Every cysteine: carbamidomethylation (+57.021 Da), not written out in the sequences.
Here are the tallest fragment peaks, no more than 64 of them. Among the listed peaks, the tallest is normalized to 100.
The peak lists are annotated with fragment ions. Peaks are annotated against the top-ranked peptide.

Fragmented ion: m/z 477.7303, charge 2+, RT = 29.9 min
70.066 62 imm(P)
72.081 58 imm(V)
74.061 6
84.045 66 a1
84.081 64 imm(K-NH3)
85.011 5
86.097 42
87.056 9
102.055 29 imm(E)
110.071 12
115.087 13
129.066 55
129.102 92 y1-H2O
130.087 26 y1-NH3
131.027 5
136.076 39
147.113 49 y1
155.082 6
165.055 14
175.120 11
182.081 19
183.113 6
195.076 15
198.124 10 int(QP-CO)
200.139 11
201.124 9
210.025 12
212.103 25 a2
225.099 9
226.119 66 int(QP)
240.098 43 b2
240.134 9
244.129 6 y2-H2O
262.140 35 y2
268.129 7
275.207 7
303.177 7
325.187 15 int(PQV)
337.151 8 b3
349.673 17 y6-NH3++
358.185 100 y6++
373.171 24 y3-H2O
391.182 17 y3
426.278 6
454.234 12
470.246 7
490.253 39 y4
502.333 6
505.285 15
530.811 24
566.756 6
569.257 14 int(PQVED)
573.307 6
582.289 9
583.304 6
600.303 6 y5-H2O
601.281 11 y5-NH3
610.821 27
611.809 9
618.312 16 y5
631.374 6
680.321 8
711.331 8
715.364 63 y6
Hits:
1. (pyro)-QQPQVEDK (0.99)
Mods: cyclisation to pyroglutamate on the N-terminus
Chemical formula: C40H63N11O16
Calculated mass: 953.4454 Da
Intensity explained: 67%
Bonds covered: 6 of 7
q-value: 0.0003
Species: Segatella baroniae
Residues the ladder does not order: Q1-Q2

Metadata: The sample under study is from Segatella baroniae B14. Cleavage enzyme: trypsin. Fragmentation by HCD; spectra measured on Q Exactive HF.